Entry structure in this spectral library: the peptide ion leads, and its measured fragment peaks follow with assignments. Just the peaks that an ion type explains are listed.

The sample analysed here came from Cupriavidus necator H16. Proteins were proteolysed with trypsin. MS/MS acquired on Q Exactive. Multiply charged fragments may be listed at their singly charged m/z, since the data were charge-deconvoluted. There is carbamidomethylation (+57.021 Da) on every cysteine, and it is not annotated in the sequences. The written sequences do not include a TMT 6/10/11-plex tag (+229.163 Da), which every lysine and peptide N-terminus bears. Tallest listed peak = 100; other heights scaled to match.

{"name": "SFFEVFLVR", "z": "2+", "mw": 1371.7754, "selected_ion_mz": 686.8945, "msms": [[102.056, 2, "imm E"], [112.088, 3, "imm R-NH3"], [120.082, 41, "imm F"], [158.093, 7, "y1-NH3"], [175.120, 46, "y1"], [185.166, 4, "internal LV-CO"], [213.161, 3, "internal LV"], [230.172, 32, "intact tag"], [233.167, 2, "internal FL-CO"], [247.146, 3, "internal VF"], [257.162, 7, "y2-NH3"], [261.162, 3, "internal FL"], [274.189, 4, "y2"], [277.120, 4, "internal FE"], [289.209, 6, "a1"], [295.146, 2, "internal FF"], [317.204, 12, "b1"], [360.231, 2, "internal VFL"], [370.247, 3, "y3-NH3"], [376.188, 4, "internal FEV"], [387.275, 3, "y3"], [424.189, 2, "internal FFE"], [464.274, 8, "b2"], [534.343, 5, "y4"], [583.351, 3, "a3"], [611.342, 8, "b3"], [633.411, 11, "y5"], [677.892, 2, "precursor-H2O 2+"], [712.391, 5, "a4"], [740.385, 44, "b4"], [762.453, 3, "y6"], [811.459, 3, "a5"], [839.453, 34, "b5"], [909.520, 5, "y7"], [958.534, 2, "a6"], [986.522, 25, "b6"], [1056.593, 8, "y8"], [1099.604, 7, "b7"], [1372.789, 100, "precursor"]]}
Reliability: confident

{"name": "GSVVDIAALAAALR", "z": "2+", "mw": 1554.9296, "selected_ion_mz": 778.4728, "msms": [[112.088, 3, "imm R-NH3"], [158.093, 3, "y1-NH3"], [175.120, 19, "y1"], [230.172, 31, "intact tag"], [256.167, 3, "internal IAA"], [271.178, 4, "y2-NH3"], [287.196, 5, "b1"], [346.230, 3, "a2"], [374.225, 7, "b2"], [445.299, 4, "a3"], [473.295, 6, "b3"], [572.363, 4, "b4"], [687.389, 18, "b5"], [756.476, 3, "y8"], [800.476, 9, "b6"], [869.560, 15, "y9"], [871.512, 17, "b7"], [942.549, 21, "b8"], [984.586, 6, "y10"], [1055.634, 7, "b9"], [1083.656, 5, "y11"], [1126.670, 4, "b10"], [1268.751, 2, "b12"], [1555.941, 100, "precursor"]]}
Reliability: confident

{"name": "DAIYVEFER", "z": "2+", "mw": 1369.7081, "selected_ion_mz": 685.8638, "msms": [[102.056, 9, "imm E"], [112.088, 7, "imm R-NH3"], [120.082, 28, "imm F"], [136.077, 30, "imm Y"], [158.093, 10, "y1-NH3"], [175.120, 52, "y1"], [229.119, 3, "internal VE"], [230.171, 55, "intact tag"], [235.145, 3, "internal YV-CO"], [249.124, 5, "internal EF-CO"], [263.140, 3, "internal YV"], [277.120, 5, "internal EF"], [287.136, 5, "y2-NH3"], [304.163, 3, "y2"], [345.199, 20, "b1"], [388.241, 7, "a2"], [416.236, 15, "b2"], [434.205, 5, "y3-NH3"], [451.232, 13, "y3"], [501.325, 5, "a3"], [529.320, 23, "b3"], [664.387, 3, "a4"], [692.383, 24, "b4"], [791.451, 17, "b5"], [842.405, 8, "y6"], [920.494, 17, "b6"], [955.491, 3, "y7"], [1026.526, 20, "y8"], [1370.715, 100, "precursor"]]}
Reliability: confident

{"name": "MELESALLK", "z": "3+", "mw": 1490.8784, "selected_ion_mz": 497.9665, "msms": [[102.056, 21, "imm E"], [230.172, 75, "intact tag"], [361.214, 8, "b1"], [376.278, 100, "y1"], [489.363, 82, "y2"], [490.256, 43, "b2"], [575.345, 6, "a3"], [602.445, 21, "y3"], [603.341, 29, "b3"], [732.383, 32, "b4"], [801.405, 39, "b5-H2O"], [819.414, 35, "b5"], [862.455, 8, "a6"], [872.442, 11, "b6-H2O"], [890.452, 22, "b6"]]}
Reliability: confident

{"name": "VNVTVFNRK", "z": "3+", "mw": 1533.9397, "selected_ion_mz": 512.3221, "msms": [[112.088, 3, "imm R-NH3"], [120.082, 16, "imm F"], [230.172, 58, "intact tag"], [301.245, 6, "a1"], [329.241, 9, "b1"], [376.278, 51, "y1"], [443.284, 14, "b2"], [506.316, 3, "precursor-H2O 3+"], [514.357, 3, "a3"], [542.352, 7, "b3"], [625.391, 7, "b4-H2O"], [629.395, 7, "y3-NH3"], [643.400, 10, "b4"], [742.470, 4, "b5"], [776.463, 9, "y4-NH3"], [993.606, 2, "y6"], [1206.720, 8, "y8"], [1534.953, 100, "precursor"]]}
Reliability: confident